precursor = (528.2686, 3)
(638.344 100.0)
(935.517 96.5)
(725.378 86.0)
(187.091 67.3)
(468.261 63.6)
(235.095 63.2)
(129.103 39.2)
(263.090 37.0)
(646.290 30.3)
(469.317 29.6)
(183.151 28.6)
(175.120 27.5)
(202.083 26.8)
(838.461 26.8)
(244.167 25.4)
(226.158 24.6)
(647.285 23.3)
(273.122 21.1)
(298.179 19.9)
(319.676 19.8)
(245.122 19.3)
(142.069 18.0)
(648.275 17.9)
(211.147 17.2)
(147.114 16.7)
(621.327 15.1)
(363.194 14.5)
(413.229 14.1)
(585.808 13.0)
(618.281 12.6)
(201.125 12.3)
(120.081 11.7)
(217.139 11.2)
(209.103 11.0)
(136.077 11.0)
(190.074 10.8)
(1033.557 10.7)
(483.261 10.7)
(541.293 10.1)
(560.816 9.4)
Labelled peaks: 175.12: y1 | 413.23: y3 | 541.29: y4 | 638.34: y5 | 319.68: y5^2+ | 725.38: y6 | 363.19: y6^2+ | 838.46: y7 | 935.52: y8 | 468.26: y8^2+ | 263.09: b2 | 235.10: a2 | 183.15: internal PL-CO | 201.13: internal LS | 202.08: internal SGG | 211.15: internal PL | 273.12: internal SGGA | 298.18: internal PLS
Peptide: MMLSGGAPLSPQTHR
How sure: 99%
Also possible: none close
Modifications: none | Formula: C66H111N21O20S2 | Calculated monoisotopic mass: 1581.7756 Da | Mass error: +5.3 ppm | Backbone bonds with an ion: 8 of 14 | Precursor neutral mass: 1581.784 Da

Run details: The sample material stems from Mus musculus. Sample details: strain: RAW 264.7; material: histones from macrophage cell nuclei; extract: acid extraction, chemical acetylation with 13C4,D6-acetic anhydride, tryptic digest; method: nano-LC-MS/MS, Orbitrap, DDA with inclusion list. Enzyme: trypsin. Fragmentation was carried out by HCD.